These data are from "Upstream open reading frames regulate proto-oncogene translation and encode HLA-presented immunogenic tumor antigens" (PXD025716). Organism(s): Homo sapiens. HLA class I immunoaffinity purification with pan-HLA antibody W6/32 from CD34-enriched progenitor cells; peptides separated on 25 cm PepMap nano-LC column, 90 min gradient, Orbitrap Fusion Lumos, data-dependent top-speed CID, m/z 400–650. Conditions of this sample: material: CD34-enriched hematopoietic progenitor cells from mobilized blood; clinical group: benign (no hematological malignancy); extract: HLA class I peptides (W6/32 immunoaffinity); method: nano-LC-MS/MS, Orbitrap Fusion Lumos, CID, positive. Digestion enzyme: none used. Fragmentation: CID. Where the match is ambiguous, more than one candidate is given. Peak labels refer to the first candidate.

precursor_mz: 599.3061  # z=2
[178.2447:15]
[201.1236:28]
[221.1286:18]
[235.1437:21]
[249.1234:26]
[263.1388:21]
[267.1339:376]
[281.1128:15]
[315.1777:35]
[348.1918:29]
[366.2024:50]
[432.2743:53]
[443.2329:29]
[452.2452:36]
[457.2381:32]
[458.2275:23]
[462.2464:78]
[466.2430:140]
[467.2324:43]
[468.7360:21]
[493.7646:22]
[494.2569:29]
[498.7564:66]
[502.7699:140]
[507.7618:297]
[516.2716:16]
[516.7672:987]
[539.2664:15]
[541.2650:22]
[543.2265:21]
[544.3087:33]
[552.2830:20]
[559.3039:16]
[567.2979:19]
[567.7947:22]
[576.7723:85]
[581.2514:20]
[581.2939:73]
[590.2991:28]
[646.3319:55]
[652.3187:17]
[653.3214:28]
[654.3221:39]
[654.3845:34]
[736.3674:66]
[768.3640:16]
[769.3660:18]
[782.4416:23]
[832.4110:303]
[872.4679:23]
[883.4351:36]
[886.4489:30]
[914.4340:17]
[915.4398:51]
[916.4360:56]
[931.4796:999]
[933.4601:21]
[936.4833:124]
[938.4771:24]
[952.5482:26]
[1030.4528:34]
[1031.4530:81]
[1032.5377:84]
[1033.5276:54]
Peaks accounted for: 931.48 -> b8; 516.77 -> b9++; 267.13 -> y2; 832.41 -> b7; 507.76 -> b9-H2O++; 466.24 -> b8++; 462.25 -> b4; 736.37 -> y6; 646.33 -> b6; 366.20 -> y3; 883.44 -> y7; 315.18 -> b3; 457.24 -> b8-H2O++; 348.19 -> y3-H2O; 201.12 -> internal VT; 590.30 -> parent-H2O++; 249.12 -> y2-H2O; 552.28 -> y4; 559.30 -> b5
Top hit: SARFPSWVTF [almost certain]
Share of listed intensity explained: 68%
Bonds covered: 7 of 9
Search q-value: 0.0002
Protein match: Stonin-2 (STON2, Q8WXE9)
Protein positions: 226-235
Precursor neutral mass: 1196.598 Da